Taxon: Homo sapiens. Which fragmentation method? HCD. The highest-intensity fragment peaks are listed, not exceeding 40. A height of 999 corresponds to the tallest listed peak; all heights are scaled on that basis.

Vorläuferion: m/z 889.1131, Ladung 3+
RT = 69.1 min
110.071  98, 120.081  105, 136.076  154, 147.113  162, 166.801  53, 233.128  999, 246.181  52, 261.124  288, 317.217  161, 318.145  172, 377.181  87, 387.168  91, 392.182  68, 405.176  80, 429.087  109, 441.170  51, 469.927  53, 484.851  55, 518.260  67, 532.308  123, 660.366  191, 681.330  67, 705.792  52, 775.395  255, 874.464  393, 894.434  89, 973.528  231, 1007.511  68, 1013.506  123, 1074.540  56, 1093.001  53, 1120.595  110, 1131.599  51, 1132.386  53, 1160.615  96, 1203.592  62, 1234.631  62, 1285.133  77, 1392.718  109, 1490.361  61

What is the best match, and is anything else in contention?
PYGSLYNVLHEGTNFVVDQSQAVK (0.99)

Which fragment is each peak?
a2 = 233.128; y8 = 874.464; b2 = 261.124; y7 = 775.395; y9 = 973.528; y6 = 660.366; b3 = 318.145; y1 = 147.113; y3 = 317.217; imm Y = 136.076; y5 = 532.308; y10 = 1120.595; y13 = 1392.718; imm F = 120.081; imm H = 110.071; b4-H2O = 387.168; b8 = 894.434; a4 = 377.181; b4 = 405.176; b9 = 1007.511; b6 = 681.330; b5 = 518.260; y11 = 1234.631; y19++ = 1074.540; y2 = 246.181

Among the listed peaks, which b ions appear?
b2, b3, b4, b5, b6, b8 and b9.

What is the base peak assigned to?
The peak at m/z 233.128 is a2: the first 2 residues (PY), charge 1+, minus CO.

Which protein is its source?
Scaffold protein ILK (ILK, Q13418), residues 273 to 296.